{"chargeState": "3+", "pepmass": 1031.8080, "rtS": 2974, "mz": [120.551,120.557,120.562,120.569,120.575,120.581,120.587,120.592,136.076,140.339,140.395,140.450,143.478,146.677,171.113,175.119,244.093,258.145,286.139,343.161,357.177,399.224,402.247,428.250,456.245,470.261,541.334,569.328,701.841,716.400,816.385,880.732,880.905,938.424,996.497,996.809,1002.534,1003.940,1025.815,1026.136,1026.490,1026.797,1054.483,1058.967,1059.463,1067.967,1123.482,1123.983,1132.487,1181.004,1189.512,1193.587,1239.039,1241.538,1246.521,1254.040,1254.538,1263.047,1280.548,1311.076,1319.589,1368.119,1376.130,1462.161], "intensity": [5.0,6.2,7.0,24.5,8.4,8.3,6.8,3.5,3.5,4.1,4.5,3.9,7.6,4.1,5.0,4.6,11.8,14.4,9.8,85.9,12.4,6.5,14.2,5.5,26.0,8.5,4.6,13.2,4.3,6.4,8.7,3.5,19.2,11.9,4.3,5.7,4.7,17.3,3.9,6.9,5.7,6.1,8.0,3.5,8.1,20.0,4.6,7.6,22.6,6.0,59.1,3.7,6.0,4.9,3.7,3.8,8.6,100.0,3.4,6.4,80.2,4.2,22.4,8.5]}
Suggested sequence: VAD[+57.0215]ILFNEQMDETEVEERNEQDVQR (confidence 0.75) or [+57.0215]-VADILFNEQMDETEVEERNEQDVQR (confidence 0.15)
These differ only in where the modification sits.
Protein: Condensin complex subunit dpy-26 (dpy-26, G5EGE9); Protein positions: 685-709
Identified fragments (top candidate):
b2: 171.113
y1: 175.119
internal-AD[+57.0215]: 244.093
internal-D[+57.0215]I-CO: 258.145
internal-D[+57.0215]I: 286.139
b3: 343.161
internal-AD[+57.0215]I: 357.177
internal-D[+57.0215]IL: 399.224
y3: 402.247
a4: 428.250
b4: 456.245
internal-AD[+57.0215]IL: 470.261
a5: 541.334
b5: 569.328
b6: 716.400
y13^2+: 816.385
y14^2+: 880.905
y15^2+: 938.424
y16^2+: 1003.940
precursor-NH3^3+: 1026.136
y17-H2O^2+: 1058.967
y17-NH3^2+: 1059.463
y17^2+: 1067.967
y18-H2O^2+: 1123.482
y18-NH3^2+: 1123.983
y18^2+: 1132.487
y19-NH3^2+: 1181.004
y19^2+: 1189.512
y20-H2O^2+: 1254.040
y20-NH3^2+: 1254.538
y20^2+: 1263.047
y21-NH3^2+: 1311.076
y21^2+: 1319.589
y22^2+: 1376.130
y23^2+: 1462.161

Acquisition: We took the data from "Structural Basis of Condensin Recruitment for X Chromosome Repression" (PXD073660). This sample is of Caenorhabditis elegans origin. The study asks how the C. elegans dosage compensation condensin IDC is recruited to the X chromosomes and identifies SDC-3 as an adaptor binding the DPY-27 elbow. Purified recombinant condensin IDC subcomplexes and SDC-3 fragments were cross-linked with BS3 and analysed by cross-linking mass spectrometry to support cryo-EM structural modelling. The sample: treatment: BS3 cross-linking; dose: 0.5 mM BS3; extract: in-gel trypsin digest of cross-linked bands. Digestion was done with trypsin. Acquired on Orbitrap Ascend.